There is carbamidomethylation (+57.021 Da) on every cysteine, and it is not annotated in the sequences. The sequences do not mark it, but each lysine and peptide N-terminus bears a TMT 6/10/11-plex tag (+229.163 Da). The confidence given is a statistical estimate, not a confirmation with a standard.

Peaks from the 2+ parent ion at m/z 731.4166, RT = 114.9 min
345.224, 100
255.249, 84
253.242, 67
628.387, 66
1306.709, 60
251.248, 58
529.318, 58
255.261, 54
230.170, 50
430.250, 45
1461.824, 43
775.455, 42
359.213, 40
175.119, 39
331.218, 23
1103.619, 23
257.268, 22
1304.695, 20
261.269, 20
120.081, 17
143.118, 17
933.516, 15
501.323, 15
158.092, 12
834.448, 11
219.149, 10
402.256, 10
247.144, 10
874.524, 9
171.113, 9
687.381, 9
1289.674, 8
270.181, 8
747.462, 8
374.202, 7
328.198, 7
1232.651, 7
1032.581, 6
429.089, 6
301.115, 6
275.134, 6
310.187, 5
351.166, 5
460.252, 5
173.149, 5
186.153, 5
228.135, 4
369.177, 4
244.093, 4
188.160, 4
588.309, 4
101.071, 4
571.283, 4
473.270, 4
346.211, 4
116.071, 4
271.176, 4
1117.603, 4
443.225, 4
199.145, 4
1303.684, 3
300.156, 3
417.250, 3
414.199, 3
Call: EAVVFVQDGIR
Confidence: almost certain
Close rivals: -
Molecular formula: C63[13C]4H109N16[15N]O19
Precursor mass error: -0.3 ppm
Matched intensity: 62%
Bond coverage: 9 of 10
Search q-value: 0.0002
Protein match: Medium-chain acyl-CoA ligase ACSF2, mitochondrial (A0A3Q2E2I4)
Location: 87-97
Organism: Cyprinodon variegatus
Precursor neutral mass: 1460.819 Da
Peak annotations: 101.07 = Q immonium, 120.08 = F immonium, 143.12 = int AV-CO, 158.09 = y(1)-NH3+, 171.11 = int AV, 175.12 = y(1)+, 199.15 = int VV, 219.15 = int VF-CO, 228.14 = int VQ, 230.17 = whole tag, 244.09 = int QD, 247.14 = int VF, 270.18 = int AVV, 271.18 = y(2)-NH3+, 301.12 = int QDG, 328.20 = y(3)-NH3+, 331.22 = a(1)+, 345.22 = y(3)+, 346.21 = int VVF, 359.21 = b(1)+, 402.26 = a(2)+, 414.20 = int QDGI, 417.25 = int AVVF, 430.25 = b(2)+, 443.23 = y(4)-NH3+, 460.25 = y(4)+, 501.32 = a(3)+, 529.32 = b(3)+, 571.28 = y(5)-NH3+, 588.31 = y(5)+, 628.39 = b(4)+, 687.38 = y(6)+, 747.46 = a(5)+, 775.46 = b(5)+, 834.45 = y(7)+, 874.52 = b(6)+, 933.52 = y(8)+, 1032.58 = y(9)+, 1103.62 = y(10)+, 1117.60 = b(8)+, 1461.82 = prec+

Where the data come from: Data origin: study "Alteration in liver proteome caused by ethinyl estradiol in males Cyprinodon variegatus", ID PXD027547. The sample derives from Cyprinodon variegatus. Recorded for this sample: run type: fraction series; material: liver; sex: male; TMT mix: 5 ethinyl estradiol 100 ng/L pools and 5 solvent control (DMSO) pools; time: 7 days exposure. Protein digestion was performed with trypsin. These spectra were measured on LTQ Orbitrap Elite.